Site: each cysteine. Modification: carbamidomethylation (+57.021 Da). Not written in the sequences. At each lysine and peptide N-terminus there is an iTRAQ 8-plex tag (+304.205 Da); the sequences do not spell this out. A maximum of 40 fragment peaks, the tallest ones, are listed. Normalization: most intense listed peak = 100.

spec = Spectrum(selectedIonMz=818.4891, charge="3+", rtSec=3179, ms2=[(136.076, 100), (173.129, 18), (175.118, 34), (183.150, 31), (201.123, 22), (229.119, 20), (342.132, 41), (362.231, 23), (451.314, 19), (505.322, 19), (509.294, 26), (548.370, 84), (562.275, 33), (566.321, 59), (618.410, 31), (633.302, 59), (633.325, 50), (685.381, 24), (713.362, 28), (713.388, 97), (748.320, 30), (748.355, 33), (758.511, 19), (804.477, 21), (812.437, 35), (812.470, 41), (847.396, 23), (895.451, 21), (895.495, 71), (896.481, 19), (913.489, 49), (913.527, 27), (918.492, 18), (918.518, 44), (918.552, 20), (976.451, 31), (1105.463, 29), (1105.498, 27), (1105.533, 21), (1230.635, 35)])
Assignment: TVLWNPEDLIPLPIPK
Estimated confidence: good, 90%
Mods: only the fixed ones
Molecular formula: C103[13C]14H189N25[15N]2O29
Calculated monoisotopic mass: 2452.4555 Da
Bonds covered: 7 of 15
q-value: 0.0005
Protein match: C3H1-type domain-containing protein (ZC3H4, A0ABI7ZXK0)
Position in protein: 983-998
Species: Felis catus
Measured neutral mass: 2452.445 Da
Residues whose order the peaks leave open: T1-V2, P6-L12, P13-I14
Peak assignments: 548.370 (y2), 918.518 (b5), 812.470 (p-H2O(3+)), 618.410 (b3), 804.477 (b4), 758.511 (y4), 505.322 (b2), 451.314 (y1)

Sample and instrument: Species of origin: Felis catus. Conditions of this sample: time: 7 days post-infection. Proteolysis was carried out with trypsin. The data come from TripleTOF 5600.